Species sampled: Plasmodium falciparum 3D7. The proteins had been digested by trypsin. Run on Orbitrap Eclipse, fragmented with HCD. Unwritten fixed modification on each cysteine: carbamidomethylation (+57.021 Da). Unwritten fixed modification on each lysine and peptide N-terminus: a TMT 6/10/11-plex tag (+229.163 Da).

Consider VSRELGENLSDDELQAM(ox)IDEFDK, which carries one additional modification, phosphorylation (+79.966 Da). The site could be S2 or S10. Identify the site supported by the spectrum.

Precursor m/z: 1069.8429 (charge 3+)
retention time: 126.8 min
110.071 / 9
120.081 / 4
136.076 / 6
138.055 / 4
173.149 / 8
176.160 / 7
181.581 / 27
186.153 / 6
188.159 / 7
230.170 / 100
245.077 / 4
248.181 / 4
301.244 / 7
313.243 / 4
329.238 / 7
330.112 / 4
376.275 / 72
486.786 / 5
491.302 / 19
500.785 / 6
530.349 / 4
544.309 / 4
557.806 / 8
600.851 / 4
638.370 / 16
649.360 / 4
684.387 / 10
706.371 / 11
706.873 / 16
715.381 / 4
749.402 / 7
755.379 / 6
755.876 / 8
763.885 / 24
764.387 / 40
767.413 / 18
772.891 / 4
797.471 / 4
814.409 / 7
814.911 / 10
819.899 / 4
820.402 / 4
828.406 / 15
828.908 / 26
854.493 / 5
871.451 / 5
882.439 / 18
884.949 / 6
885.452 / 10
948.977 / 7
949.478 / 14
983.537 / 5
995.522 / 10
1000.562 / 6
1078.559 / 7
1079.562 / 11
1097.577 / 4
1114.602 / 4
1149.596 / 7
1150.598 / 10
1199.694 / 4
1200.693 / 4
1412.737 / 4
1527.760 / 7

The assignment to S10 agrees with b7^2 at 500.785, b8^2 at 557.806 and b7 at 1000.562, while the assignment to S2 does not. VSRELGENLS(ph)DDELQAM(ox)IDEFDK, with S10 as the site.

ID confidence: firm
Fragment matches: y1 = 376.28; y2 = 491.30; y3 = 638.37; y4 = 767.41; y5 = 882.44; y6 = 995.52; b1 = 329.24; b7 = 1000.56; b7^2 = 500.79; b8 = 1114.60; b8^2 = 557.81; y4-18 = 749.40; y7-64 = 1078.56; y8-64 = 1149.60; b4-17 = 684.39; b5-17 = 797.47; b6-17 = 854.49; b7-17 = 983.54; b8-17 = 1097.58; b11-98^2 = 706.37; b12-98^2 = 763.89; b13-98^2 = 828.41; b14-98^2 = 884.95; b15-98^2 = 948.98; a1 = 301.24; int(DE) = 245.08; imm. F = 120.08; cleaved tag = 230.17; b11-98^2 iso1 = 706.87; b12-98^2 iso1 = 764.39; b13-98^2 iso1 = 828.91; b14-98^2 iso1 = 885.45; b15-98^2 iso1 = 949.48